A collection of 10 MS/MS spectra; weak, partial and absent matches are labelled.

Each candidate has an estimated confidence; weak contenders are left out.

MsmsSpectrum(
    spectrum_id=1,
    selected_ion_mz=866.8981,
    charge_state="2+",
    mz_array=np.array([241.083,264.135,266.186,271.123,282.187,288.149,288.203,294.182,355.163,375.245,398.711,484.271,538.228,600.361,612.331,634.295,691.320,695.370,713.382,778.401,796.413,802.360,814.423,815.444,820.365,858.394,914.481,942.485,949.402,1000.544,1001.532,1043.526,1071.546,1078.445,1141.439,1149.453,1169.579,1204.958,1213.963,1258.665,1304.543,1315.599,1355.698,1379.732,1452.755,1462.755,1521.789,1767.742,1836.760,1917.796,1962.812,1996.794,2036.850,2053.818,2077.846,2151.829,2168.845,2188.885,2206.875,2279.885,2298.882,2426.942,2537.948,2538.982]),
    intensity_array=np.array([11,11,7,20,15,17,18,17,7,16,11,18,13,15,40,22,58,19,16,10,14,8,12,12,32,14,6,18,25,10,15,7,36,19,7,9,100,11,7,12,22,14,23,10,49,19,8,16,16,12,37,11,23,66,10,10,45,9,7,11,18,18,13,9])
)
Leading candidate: GGS[Phospho]PPWAANSQPQPPR[Label:13C(6)] - low, 40%; none of these - low, 60%
Interpreted peaks:
| m/z | ion |
|---|---|
| 375.245 | y3 |
| 600.361 | y5 |
| 815.444 | y7 |
| 820.365 | b9-H3PO4 |
| 858.394 | precursor-NH3(2+) |
| 1000.544 | y9 |
| 1071.546 | y10 |

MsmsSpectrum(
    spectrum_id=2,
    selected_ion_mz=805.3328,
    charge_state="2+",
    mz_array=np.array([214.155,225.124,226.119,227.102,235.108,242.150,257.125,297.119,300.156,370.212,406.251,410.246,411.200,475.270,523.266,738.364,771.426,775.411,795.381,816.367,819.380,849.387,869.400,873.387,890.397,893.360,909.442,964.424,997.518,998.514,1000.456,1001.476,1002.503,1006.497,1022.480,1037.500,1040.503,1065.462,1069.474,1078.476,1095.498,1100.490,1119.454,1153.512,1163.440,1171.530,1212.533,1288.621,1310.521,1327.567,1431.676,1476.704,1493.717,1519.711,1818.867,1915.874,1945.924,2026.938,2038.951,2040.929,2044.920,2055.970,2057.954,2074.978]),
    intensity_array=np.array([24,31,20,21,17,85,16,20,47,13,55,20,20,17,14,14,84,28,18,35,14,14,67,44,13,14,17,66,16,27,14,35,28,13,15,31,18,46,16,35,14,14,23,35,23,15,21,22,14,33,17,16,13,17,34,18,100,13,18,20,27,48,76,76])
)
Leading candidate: ALDFTDS[Phospho]QENEEK[Label:2H(4)] - medium, 70%; none of these - very low, 30%
Interpreted peaks:
| m/z | ion |
|---|---|
| 300.156 | b3 |
| 523.266 | y4 |
| 849.387 | y7-H3PO4 |
| 964.424 | y8-H3PO4 |
| 1065.462 | y9-H3PO4 |
| 1163.440 | y9 |
| 1212.533 | y10-H3PO4 |
| 1310.521 | y10 |
| 1327.567 | y11-H3PO4 |

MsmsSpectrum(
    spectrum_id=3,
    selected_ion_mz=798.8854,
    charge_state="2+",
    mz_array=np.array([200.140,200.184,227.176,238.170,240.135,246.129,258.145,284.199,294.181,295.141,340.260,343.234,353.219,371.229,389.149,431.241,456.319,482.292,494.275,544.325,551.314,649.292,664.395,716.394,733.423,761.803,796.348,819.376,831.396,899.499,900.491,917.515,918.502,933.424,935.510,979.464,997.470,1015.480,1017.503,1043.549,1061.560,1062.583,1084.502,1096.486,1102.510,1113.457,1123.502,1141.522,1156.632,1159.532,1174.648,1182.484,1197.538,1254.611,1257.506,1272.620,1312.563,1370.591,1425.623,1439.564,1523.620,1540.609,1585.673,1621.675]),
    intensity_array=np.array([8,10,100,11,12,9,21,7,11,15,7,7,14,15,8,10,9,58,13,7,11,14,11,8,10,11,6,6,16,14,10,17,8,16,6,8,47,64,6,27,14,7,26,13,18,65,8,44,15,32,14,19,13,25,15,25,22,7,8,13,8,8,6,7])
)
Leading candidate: LLLGSPSS[Phospho]LS[Phospho]PFSK[Label:2H(4)] - fairly high, 90%; LLLGSPS[Phospho]SLS[Phospho]PFSK[Label:2H(4)] - very low, 5%
Modifications: phosphorylation on S8, phosphorylation on S10 and a SILAC label on K14
Elemental formula: C66H107[2H]4N15O26P2
Theoretical neutral mass: 1595.7551 Da
Source protein: BCL11 transcription factor A (BCL11A, Q9H165)
Protein's organism: Homo sapiens
Interpreted peaks (first sequence):
| m/z | ion |
|---|---|
| 227.176 | b2 |
| 238.170 | y2 |
| 240.135 | int LGS-H2O |
| 258.145 | int LGS |
| 284.199 | int LLG |
| 340.260 | b3 |
| 371.229 | int LLGS |
| 482.292 | y4 |
| 551.314 | y5-H3PO4 |
| 649.292 | y5 |
| 664.395 | y6-H3PO4 |
| 831.396 | y7-H3PO4 |
| 1015.480 | y9-H3PO4 |
| 1017.503 | b10-H3PO4 |
| 1102.510 | y10-H3PO4 |
| 1113.457 | y9 |
| 1159.532 | y11-H3PO4 |
| 1182.484 | y10-H2O |
| 1257.506 | y11 |
| 1272.620 | y12-H3PO4 |
| 1370.591 | y12 |

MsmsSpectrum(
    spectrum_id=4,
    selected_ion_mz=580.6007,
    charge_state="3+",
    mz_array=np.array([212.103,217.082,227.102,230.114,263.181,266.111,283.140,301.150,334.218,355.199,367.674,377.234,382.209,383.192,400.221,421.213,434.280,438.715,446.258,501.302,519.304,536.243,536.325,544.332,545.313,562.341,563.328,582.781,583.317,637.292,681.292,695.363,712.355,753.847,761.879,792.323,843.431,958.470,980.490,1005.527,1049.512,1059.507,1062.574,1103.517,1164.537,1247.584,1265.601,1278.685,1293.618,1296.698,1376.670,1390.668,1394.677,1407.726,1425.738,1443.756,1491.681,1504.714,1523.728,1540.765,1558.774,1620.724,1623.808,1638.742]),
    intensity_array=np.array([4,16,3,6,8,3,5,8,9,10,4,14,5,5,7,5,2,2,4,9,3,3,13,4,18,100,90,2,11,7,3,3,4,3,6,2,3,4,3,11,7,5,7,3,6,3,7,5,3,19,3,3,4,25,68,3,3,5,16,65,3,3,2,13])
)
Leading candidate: TDEER[Label:13C(6)]PPVEHS[Phospho]PEK[Label:2H(4)] - high, 99%
Modifications: a heavy SILAC label on R5, phosphorylation on S11 and a SILAC label on K14
Elemental formula: C63[13C]6H105[2H]4N20O30P
Theoretical neutral mass: 1738.7808 Da
Source protein: Transcription elongation factor A protein-like 1 (TCEAL1, Q15170)
Protein's organism: Homo sapiens
Interpreted peaks:
| m/z | ion |
|---|---|
| 217.082 | b2 |
| 227.102 | int PE |
| 367.674 | b6(2+) |
| 377.234 | y3 |
| 421.213 | int EER[Label:13C(6)] |
| 446.258 | y4-H3PO4 |
| 536.243 | int DEER[Label:13C(6)] |
| 583.317 | y5-H3PO4 |
| 637.292 | b5 |
| 681.292 | y5 |
| 712.355 | y6-H3PO4 |
| 753.847 | y12-NH3(2+) |
| 792.323 | y6-H2O |
| 1005.527 | y9-H3PO4 |
| 1059.507 | b9 |
| 1103.517 | y9 |
| 1296.698 | y11-H3PO4 |
| 1376.670 | y11-H2O |
| 1394.677 | y11 |
| 1425.738 | y12-H3PO4 |
| 1491.681 | b13-H3PO4 |
| 1523.728 | y12 |
| 1540.765 | y13-H3PO4 |
| 1620.724 | y13-H2O |
| 1638.742 | y13 |

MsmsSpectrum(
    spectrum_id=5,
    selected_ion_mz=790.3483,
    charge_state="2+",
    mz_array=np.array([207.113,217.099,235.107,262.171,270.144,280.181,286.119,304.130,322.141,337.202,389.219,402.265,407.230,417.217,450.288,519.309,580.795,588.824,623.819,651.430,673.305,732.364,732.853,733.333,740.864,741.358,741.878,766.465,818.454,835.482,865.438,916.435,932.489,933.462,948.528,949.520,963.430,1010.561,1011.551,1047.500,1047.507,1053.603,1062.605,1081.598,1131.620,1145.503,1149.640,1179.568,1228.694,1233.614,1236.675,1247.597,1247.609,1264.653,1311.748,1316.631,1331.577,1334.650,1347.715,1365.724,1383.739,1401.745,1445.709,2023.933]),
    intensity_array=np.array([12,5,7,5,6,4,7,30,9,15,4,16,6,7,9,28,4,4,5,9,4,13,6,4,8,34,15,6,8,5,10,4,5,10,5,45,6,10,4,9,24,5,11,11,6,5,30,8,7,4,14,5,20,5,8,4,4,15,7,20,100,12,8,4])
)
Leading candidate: FSSINS[Phospho]DK[Label:2H(4)]S[Phospho]LGEK[Label:2H(4)] - high, 99%
Modifications: phosphorylation on S6, a SILAC label on K8, phosphorylation on S9 and a SILAC label on K13
Elemental formula: C60H92[2H]8N16O29P2
Theoretical neutral mass: 1578.6819 Da
Source protein: Synergin gamma (SYNRG, Q9UMZ2)
Protein's organism: Homo sapiens
Interpreted peaks:
| m/z | ion |
|---|---|
| 207.113 | a2 |
| 217.099 | b2-H2O |
| 235.107 | b2 |
| 262.171 | y2-H2O |
| 280.181 | y2 |
| 304.130 | b3-H2O |
| 322.141 | b3 |
| 337.202 | y3 |
| 417.217 | b4-H2O |
| 450.288 | y4 |
| 519.309 | y5-H3PO4 |
| 580.795 | y10-H3PO4(2+) |
| 651.430 | y6-H3PO4 |
| 673.305 | y11(2+) |
| 741.358 | precursor-H3PO4(2+) |
| 766.465 | y7-H3PO4 |
| 865.438 | b8-H3PO4 |
| 933.462 | y8-H3PO4 |
| 963.430 | b8 |
| 1047.500 | y9-H3PO4 |
| 1247.609 | y11-H3PO4 |
| 1331.577 | b12-H3PO4 |
| 1334.650 | y12-H3PO4 |

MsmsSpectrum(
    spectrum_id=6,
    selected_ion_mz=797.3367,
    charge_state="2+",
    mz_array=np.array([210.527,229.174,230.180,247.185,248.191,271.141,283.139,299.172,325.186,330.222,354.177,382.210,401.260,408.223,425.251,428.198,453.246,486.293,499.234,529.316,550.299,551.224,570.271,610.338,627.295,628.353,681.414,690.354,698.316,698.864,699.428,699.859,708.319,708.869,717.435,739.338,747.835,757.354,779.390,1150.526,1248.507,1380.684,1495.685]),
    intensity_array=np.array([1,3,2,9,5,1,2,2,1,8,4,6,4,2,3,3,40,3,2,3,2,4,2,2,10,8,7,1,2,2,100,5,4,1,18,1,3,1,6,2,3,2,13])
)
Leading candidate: R[Label:13C(6)]R[Label:13C(6)]S[Phospho]S[Phospho]DEDAAGEPK[Label:2H(4)] - very low, 25%; none of these - medium, 75%
Interpreted peaks:
| m/z | ion |
|---|---|
| 230.180 | y2-H2O |
| 248.191 | y2 |
| 1248.507 | b11-H3PO4 |

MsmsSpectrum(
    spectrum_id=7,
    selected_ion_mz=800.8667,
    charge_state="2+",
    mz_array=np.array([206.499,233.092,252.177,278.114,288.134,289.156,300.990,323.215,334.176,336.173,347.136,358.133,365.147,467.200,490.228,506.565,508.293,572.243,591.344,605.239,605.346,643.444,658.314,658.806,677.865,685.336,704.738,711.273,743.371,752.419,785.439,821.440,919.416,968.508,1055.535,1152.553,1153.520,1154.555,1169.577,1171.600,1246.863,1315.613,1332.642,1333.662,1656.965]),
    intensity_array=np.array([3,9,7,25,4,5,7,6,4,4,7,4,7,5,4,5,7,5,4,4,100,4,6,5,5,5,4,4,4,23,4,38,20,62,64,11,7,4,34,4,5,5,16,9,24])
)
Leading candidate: AVYNSFS[Phospho]FPGQAAR[Label:13C(6)] - high, 99%
Modifications: phosphorylation on S7 and a heavy SILAC label on R14
Elemental formula: C63[13C]6H100N19O23P
Theoretical neutral mass: 1599.7178 Da
Source protein: CCR4-NOT transcription complex subunit 4 (CNOT4, O95628)
Protein's organism: Homo sapiens
Interpreted peaks:
| m/z | ion |
|---|---|
| 252.177 | y2 |
| 278.114 | int YN |
| 323.215 | y3 |
| 334.176 | b3 |
| 347.136 | int YNS-H2O |
| 365.147 | int YNS |
| 508.293 | y5 |
| 605.346 | y6 |
| 752.419 | y7 |
| 821.440 | y8-H3PO4 |
| 919.416 | y8 |
| 968.508 | y9-H3PO4 |
| 1055.535 | y10-H3PO4 |
| 1153.520 | y10 |
| 1169.577 | y11-H3PO4 |
| 1332.642 | y12-H3PO4 |

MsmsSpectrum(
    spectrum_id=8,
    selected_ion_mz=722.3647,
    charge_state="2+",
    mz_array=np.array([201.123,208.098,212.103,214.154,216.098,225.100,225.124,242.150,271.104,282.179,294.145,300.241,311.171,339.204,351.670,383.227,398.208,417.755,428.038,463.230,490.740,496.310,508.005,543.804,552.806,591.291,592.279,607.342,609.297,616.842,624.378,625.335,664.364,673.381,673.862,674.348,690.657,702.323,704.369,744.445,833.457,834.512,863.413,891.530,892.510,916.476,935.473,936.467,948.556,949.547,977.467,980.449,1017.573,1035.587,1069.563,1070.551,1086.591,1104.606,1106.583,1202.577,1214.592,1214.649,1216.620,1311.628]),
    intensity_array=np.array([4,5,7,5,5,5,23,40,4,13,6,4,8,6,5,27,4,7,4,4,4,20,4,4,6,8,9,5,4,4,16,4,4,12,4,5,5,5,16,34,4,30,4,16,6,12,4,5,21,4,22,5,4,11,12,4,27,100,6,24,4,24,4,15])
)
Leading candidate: IQS[Phospho]SGGPLQITMK[Label:2H(4)] - fairly high, 90%; IQSS[Phospho]GGPLQITMK[Label:2H(4)] - very low, 10%
Modifications: phosphorylation on S3 and a SILAC label on K13
Elemental formula: C58H99[2H]4N16O22PS
Theoretical neutral mass: 1442.7142 Da
Source protein: Phosphopantothenate--cysteine ligase (PPCS, Q9HAB8)
Protein's organism: Homo sapiens
Interpreted peaks (first sequence):
| m/z | ion |
|---|---|
| 212.103 | int GGP |
| 214.154 | a2 |
| 225.124 | b2-NH3 |
| 242.150 | b2 |
| 282.179 | y2 |
| 311.171 | b3-H3PO4 |
| 339.204 | int PLQ |
| 383.227 | y3 |
| 398.208 | b4-H3PO4 |
| 417.755 | y7(2+) |
| 496.310 | y4 |
| 552.806 | y11-H3PO4(2+) |
| 607.342 | y5-NH3 |
| 609.297 | b7-H3PO4 |
| 616.842 | y12-H3PO4(2+) |
| 624.378 | y5 |
| 673.381 | precursor-H3PO4(2+) |
| 834.512 | y7 |
| 891.530 | y8 |
| 948.556 | y9 |
| 1017.573 | y10-H2O |
| 1035.587 | y10 |
| 1104.606 | y11-H3PO4 |
| 1202.577 | y11 |

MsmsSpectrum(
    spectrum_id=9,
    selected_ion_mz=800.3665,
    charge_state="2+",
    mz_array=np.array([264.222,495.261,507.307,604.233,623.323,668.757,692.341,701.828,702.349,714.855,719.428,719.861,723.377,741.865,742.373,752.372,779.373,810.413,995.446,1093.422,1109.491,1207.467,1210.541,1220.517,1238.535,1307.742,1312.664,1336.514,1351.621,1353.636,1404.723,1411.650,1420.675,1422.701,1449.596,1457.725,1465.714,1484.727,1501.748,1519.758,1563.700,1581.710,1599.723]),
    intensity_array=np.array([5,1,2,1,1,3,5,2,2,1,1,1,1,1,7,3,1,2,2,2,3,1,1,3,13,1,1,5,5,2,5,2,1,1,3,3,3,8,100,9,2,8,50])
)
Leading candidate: TSGSR[Label:13C(6)]QS[Phospho]SSENELK[Label:2H(4)] - fairly high, 95%
Modifications: a heavy SILAC label on R5, phosphorylation on S7 and a SILAC label on K14
Elemental formula: C52[13C]6H97[2H]4N20O30P
Theoretical neutral mass: 1598.7182 Da
Source protein: cAMP-regulated phosphoprotein 21 (ARPP21, Q9UBL0)
Protein's organism: Homo sapiens
Interpreted peaks:
| m/z | ion |
|---|---|
| 264.222 | y2 |
| 495.261 | b5 |
| 507.307 | y4 |
| 604.233 | b11(2+) |
| 623.323 | b6 |
| 668.757 | b12(2+) |
| 692.341 | b7-H3PO4 |
| 723.377 | y6 |
| 779.373 | b8-H3PO4 |
| 810.413 | y7 |
| 995.446 | b10-H3PO4 |
| 1093.422 | b10 |
| 1109.491 | b11-H3PO4 |
| 1207.467 | b11 |
| 1238.535 | b12-H3PO4 |
| 1336.514 | b12 |
| 1351.621 | b13-H3PO4 |
| 1411.650 | y12 |
| 1449.596 | b13 |
| 1599.723 | precursor |

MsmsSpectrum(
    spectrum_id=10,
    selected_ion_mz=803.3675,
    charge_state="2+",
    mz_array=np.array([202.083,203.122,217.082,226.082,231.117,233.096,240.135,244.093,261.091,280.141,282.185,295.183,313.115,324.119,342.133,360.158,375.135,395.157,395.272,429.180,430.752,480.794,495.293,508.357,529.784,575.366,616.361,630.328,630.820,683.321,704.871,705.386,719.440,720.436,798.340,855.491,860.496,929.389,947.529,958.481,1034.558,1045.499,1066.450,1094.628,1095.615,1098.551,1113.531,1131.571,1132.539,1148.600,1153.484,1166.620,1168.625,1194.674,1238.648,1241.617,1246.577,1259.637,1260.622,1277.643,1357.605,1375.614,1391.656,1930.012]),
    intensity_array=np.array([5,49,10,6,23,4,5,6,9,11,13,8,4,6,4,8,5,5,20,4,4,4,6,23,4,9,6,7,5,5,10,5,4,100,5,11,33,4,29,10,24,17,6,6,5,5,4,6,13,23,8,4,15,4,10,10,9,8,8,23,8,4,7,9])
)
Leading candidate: VMENSSGT[Phospho]PDILTR[Label:13C(6)] - high, 99%
Modifications: phosphorylation on T8 and a heavy SILAC label on R14
Elemental formula: C56[13C]6H107N18O27PS
Theoretical neutral mass: 1604.7213 Da
Source protein: Aurora kinase B (AURKB, Q96GD4)
Protein's organism: Homo sapiens
Interpreted peaks:
| m/z | ion |
|---|---|
| 202.083 | int NS |
| 203.122 | a2 |
| 226.082 | int EN-H2O |
| 231.117 | b2 |
| 233.096 | int ME-CO |
| 244.093 | int EN |
| 261.091 | int ME |
| 282.185 | y2 |
| 360.158 | b3 |
| 375.135 | int MEN |
| 395.272 | y3 |
| 430.752 | y8-H3PO4(2+) |
| 508.357 | y4 |
| 720.436 | y6 |
| 860.496 | y8-H3PO4 |
| 947.529 | y9-H3PO4 |
| 958.481 | y8 |
| 1034.558 | y10-H3PO4 |
| 1045.499 | y9 |
| 1132.539 | y10 |
| 1148.600 | y11-H3PO4 |
| 1246.577 | y11 |
| 1277.643 | y12-H3PO4 |
| 1357.605 | y12-H2O |
| 1375.614 | y12 |

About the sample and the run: Origin (species): Homo sapiens. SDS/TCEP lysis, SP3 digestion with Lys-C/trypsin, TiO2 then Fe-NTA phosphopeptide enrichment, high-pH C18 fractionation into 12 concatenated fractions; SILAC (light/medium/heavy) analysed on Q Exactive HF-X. Digestion: trypsin. The measurements were made on Q Exactive HF-X. These are deconvoluted peaks, so an ion of higher charge, the precursor included, can appear at its 1+ m/z.